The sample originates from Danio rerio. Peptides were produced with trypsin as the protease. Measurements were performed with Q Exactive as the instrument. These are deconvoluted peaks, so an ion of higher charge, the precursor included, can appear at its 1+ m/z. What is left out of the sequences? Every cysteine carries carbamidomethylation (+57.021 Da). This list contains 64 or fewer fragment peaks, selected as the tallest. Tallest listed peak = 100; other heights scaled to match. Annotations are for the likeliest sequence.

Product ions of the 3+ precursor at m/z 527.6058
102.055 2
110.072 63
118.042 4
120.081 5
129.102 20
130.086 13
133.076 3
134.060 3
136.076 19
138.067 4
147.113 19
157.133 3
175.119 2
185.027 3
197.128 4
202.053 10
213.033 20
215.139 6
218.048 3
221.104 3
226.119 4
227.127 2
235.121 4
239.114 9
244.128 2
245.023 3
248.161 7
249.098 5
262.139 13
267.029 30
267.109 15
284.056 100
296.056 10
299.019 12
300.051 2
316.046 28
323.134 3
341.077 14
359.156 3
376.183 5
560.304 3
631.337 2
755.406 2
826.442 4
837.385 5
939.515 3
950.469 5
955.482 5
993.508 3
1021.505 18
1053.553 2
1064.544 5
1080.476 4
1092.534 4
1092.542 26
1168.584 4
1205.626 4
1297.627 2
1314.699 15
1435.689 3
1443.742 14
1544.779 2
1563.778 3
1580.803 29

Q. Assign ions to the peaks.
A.
147.113,y1
262.139,y2
376.183,y3
560.304,y5
631.337,y6
1314.699,y12
1443.742,y13
267.109,b2
134.060,b2 2+
837.385,b7
950.469,b8
1021.505,b9
1092.542,b10
1205.626,b11
129.102,y1-H2O
130.086,y1-NH3
244.128,y2-H2O
359.156,y3-NH3
249.098,b2-H2O
239.114,a2
993.508,a9
1064.544,a10
1580.803,prec
102.055,imm(E)
110.072,imm(H)

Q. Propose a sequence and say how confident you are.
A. HEGLERDLAALNDK
ID confidence: almost certain
Other candidates: n/a

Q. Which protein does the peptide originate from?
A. Spectrin alpha chain, non-erythrocytic 1 (sptan1, A0A8M9PQF2), residues 297 to 310.

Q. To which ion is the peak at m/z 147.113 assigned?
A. That peak, m/z 147.113, is y1: the last residue (K), charge 1+.

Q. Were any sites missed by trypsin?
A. Missed cleavage count: 1; located after R6.